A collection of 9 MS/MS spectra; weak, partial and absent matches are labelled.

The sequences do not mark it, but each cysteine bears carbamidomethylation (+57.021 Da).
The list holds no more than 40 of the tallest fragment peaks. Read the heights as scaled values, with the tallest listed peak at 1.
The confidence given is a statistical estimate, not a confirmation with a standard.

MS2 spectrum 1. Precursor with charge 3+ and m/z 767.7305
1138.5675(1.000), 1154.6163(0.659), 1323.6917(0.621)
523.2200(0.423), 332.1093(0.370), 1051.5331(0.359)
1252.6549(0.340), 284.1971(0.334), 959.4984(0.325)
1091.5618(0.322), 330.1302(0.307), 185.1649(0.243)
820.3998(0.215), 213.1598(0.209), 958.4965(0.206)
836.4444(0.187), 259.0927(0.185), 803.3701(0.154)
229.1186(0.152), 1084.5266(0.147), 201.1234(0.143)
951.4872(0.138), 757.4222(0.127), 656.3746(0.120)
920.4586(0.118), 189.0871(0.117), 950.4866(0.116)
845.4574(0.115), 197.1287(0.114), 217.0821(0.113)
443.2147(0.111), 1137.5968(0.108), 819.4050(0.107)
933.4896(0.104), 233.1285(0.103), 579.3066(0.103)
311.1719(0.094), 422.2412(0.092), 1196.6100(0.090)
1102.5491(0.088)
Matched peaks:
- a2, 201.1234
- b2, 229.1186
- y7, 656.3746
- y8, 757.4222
- y10, 958.4965
- y12-NH3, 1137.5968
- y12, 1154.6163
Top candidate: IDVPYFDPSLPVNSTANGGPIK [about even]

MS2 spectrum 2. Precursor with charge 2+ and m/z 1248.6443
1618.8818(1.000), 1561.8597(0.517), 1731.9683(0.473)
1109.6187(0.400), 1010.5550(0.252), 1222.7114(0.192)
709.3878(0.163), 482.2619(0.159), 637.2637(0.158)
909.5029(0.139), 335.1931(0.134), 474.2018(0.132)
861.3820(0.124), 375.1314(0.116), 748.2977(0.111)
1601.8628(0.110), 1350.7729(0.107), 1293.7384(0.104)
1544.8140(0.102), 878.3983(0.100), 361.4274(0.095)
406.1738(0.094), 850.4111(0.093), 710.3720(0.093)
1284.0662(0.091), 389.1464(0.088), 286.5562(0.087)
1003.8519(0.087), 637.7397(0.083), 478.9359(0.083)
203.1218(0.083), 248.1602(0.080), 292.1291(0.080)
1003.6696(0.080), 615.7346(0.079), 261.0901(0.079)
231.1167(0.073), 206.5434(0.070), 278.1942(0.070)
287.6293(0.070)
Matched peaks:
- a2, 203.1218
- b2, 231.1167
- y2, 248.1602
- internal ME, 261.0901
- internal YQ, 292.1291
- y3, 335.1931
- internal MEN, 375.1314
- internal NYQ, 406.1738
- b4, 474.2018
- y4, 482.2619
- b5, 637.2637
- y6, 709.3878
- b6-NH3, 748.2977
- a7, 850.4111
- b7-NH3, 861.3820
- b7, 878.3983
- y8, 909.5029
- y9, 1010.5550
- y10, 1109.6187
- y11, 1222.7114
- y12, 1293.7384
- y13, 1350.7729
- y15, 1561.8597
- y16-NH3, 1601.8628
- y16, 1618.8818
- y17, 1731.9683
Top candidate: VMENYQLGPNGAIVTSLNLFSTK [almost certain]
Mods: none
Precursor mass error: +0.4 ppm
Species: Saccharomyces cerevisiae

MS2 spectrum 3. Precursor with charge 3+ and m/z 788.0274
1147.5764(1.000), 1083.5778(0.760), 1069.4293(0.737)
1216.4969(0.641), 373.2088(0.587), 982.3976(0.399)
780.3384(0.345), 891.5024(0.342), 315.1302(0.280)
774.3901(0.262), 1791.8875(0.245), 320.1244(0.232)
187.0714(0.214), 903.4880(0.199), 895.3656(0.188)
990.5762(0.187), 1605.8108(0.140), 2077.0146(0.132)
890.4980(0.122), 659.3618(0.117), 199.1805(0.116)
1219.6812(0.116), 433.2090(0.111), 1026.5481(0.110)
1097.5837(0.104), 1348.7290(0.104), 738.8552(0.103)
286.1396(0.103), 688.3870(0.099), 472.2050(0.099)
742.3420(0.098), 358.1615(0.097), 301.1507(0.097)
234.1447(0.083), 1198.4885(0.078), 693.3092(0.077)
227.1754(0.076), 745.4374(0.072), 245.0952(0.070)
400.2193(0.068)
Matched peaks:
- y2, 234.1447
- internal VSN, 301.1507
- b3, 320.1244
- internal SVVS, 373.2088
- internal VVSN, 400.2193
- b4, 433.2090
- y6, 693.3092
- y7, 780.3384
- y8, 895.3656
- y9, 982.3976
- y10, 1069.4293
- y11-H2O, 1198.4885
- y11, 1216.4969
Top candidate: GDFIQSVVSNVFSSDSSNEESK [highly likely]
Mods: none
Precursor mass error: -0.2 ppm
Species: Saccharomyces cerevisiae

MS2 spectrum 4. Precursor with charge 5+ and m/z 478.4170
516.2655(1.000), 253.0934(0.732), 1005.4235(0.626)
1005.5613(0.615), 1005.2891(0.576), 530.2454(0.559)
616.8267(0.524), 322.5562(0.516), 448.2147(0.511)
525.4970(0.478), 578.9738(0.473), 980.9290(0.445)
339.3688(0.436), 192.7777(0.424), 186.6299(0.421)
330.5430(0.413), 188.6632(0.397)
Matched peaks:
- b2, 253.0934
- y4, 448.2147
- y9(2+), 516.2655
Top candidate: DHEQEHEHDSLQRPTTGSER [about even]

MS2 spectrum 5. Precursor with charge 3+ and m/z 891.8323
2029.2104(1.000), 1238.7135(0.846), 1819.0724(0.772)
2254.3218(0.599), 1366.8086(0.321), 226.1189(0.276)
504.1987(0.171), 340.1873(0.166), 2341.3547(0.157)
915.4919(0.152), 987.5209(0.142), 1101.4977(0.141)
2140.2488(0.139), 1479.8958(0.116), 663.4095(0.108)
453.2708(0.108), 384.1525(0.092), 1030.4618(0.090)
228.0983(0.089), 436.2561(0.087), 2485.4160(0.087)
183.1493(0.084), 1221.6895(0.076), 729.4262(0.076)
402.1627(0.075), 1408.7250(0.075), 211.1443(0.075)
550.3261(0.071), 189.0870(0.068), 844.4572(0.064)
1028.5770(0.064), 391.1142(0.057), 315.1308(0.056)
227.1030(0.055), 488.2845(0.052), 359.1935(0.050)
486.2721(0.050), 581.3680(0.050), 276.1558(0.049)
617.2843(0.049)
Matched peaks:
- internal PL-CO, 183.1493
- b2, 189.0870
- internal PL, 211.1443
- internal PQ, 226.1189
- internal PE, 227.1030
- b3-H2O, 228.0983
- b4-H2O, 315.1308
- internal LPE, 340.1873
- b5-H2O, 402.1627
- internal PQPL, 436.2561
- internal LPEL, 453.2708
- y4, 488.2845
- internal PLPEL, 550.3261
- internal PELIK, 581.3680
- internal PLPELI, 663.4095
- y6, 729.4262
- y7, 844.4572
- y8, 915.4919
- y9, 1028.5770
- y11-NH3, 1221.6895
- y11, 1238.7135
- y12, 1366.8086
- y13, 1479.8958
- y16, 1819.0724
- y18, 2029.2104
- y19-NH3, 2140.2488
- y20, 2254.3218
- y21, 2341.3547
- y23, 2485.4160
Top candidate: STGSSPQPLPELIKPLLADQLNNLK [almost certain]
Mods: none
Precursor mass error: +0.1 ppm
Species: Saccharomyces cerevisiae

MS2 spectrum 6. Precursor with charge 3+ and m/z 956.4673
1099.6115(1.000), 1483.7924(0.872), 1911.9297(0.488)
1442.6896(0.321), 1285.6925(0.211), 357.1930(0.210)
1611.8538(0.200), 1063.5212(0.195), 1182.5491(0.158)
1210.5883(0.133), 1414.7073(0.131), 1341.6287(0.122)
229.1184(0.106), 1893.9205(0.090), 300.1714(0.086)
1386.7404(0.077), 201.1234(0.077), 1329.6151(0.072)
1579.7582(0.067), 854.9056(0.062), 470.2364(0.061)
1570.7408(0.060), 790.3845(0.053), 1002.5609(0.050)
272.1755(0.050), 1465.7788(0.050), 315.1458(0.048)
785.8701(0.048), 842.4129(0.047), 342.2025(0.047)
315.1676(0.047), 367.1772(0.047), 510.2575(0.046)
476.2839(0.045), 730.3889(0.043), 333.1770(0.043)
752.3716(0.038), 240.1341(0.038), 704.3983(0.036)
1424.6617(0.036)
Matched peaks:
- y2-NH3, 201.1234
- y4, 510.2575
- y6-H2O, 752.3716
- y14(2+), 854.9056
- b14-H2O, 1570.7408
Top candidate: VDLEQEFALGGRCLAFHGPLM[Oxidation]YEAK [about even]

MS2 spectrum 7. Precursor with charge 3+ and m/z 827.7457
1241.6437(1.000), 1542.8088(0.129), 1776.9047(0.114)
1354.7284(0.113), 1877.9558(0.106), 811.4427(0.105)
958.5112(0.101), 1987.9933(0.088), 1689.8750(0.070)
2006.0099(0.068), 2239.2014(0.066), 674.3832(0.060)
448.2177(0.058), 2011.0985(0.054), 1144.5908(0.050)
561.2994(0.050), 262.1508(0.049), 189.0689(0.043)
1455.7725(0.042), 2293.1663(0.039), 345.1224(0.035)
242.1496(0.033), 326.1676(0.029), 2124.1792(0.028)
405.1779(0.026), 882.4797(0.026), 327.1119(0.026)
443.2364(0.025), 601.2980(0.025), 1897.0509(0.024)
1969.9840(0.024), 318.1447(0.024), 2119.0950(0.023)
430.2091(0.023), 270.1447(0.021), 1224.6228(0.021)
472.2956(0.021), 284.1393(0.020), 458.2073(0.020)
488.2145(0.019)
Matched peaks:
- b2, 189.0689
- internal LQ, 242.1496
- y2, 262.1508
- internal PW, 284.1393
- b4-H2O, 345.1224
- y4-H2O, 430.2091
- y4, 448.2177
- b5-H2O, 458.2073
- y5, 561.2994
- y6, 674.3832
- y7, 811.4427
- y8, 958.5112
- y9, 1144.5908
- y10-NH3, 1224.6228
- y10, 1241.6437
- y11, 1354.7284
- y12, 1455.7725
- y13, 1542.8088
- y14, 1689.8750
- y15, 1776.9047
- y16, 1877.9558
- y17-H2O, 1987.9933
- y17, 2006.0099
- y18, 2119.0950
- y20, 2293.1663
Top candidate: GMSSLQTSFSTLPWFHLLGESR [almost certain]
Mods: none
Precursor mass error: -0.2 ppm
Species: Saccharomyces cerevisiae

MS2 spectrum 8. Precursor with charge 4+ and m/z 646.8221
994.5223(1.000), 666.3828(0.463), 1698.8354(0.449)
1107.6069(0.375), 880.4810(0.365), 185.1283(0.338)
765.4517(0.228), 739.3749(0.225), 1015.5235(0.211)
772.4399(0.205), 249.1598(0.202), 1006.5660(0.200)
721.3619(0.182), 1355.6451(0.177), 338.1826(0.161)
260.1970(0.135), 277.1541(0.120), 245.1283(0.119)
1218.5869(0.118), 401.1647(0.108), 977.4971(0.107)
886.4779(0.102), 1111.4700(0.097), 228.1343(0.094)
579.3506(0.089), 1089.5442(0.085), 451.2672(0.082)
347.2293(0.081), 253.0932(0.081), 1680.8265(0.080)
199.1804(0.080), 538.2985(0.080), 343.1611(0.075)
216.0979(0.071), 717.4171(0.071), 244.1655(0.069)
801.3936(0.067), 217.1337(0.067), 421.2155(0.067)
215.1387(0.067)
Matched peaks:
- b4-H2O(2+), 217.1337
- y2, 260.1970
- b3, 338.1826
- y3, 347.2293
- b4, 451.2672
- b5, 538.2985
- y6, 717.4171
- b7-H2O, 721.3619
- b7, 739.3749
- y13(2+), 801.3936
- y9, 1089.5442
- y10, 1218.5869
- y11, 1355.6451
- y14-H2O, 1680.8265
- y14, 1698.8354
Top candidate: LSHLSSNFPFVHENEEELQSLK [almost certain]
Mods: none
Precursor mass error: -0.5 ppm
Species: Saccharomyces cerevisiae

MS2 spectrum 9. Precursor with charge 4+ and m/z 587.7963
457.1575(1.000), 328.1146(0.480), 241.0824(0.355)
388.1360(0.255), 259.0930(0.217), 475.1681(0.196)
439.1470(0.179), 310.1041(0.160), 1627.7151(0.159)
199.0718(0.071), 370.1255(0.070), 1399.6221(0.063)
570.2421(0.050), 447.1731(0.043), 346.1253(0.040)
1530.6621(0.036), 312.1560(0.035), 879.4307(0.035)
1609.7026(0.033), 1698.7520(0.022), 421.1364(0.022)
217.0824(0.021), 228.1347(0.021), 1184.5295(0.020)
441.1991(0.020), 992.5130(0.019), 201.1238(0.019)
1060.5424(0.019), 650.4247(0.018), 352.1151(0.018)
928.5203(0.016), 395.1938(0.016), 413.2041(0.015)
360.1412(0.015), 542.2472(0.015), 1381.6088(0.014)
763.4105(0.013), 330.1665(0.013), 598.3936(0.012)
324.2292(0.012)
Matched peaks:
- b2, 228.1347
- b6, 650.4247
- y11, 1184.5295
- y13-H2O, 1381.6088
- y13, 1399.6221
- y14, 1530.6621
- y15-H2O, 1609.7026
- y15, 1627.7151
- y16, 1698.7520
Top candidate: LNVPLLAPMSQSNTHESSHASK [highly likely]
Mods: none
Precursor mass error: -1.3 ppm

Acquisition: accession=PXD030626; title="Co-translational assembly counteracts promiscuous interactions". Source species: Saccharomyces cerevisiae. The study asks whether structural motifs in yeast nucleoporins drive co-translational assembly of nuclear pore subcomplexes. Quantitative mass spectrometry of StrepII-tagged Nsp1 pull-downs compared complex composition between Nup57 wild-type and Nup57 mutant strains (alpha-beta domain deletion and CCS1 chimeras with Nup82). Protein digestion was performed with trypsin. The peptides were measured on Orbitrap Fusion Lumos. Multiply charged fragments may be listed at their singly charged m/z, since the data were charge-deconvoluted.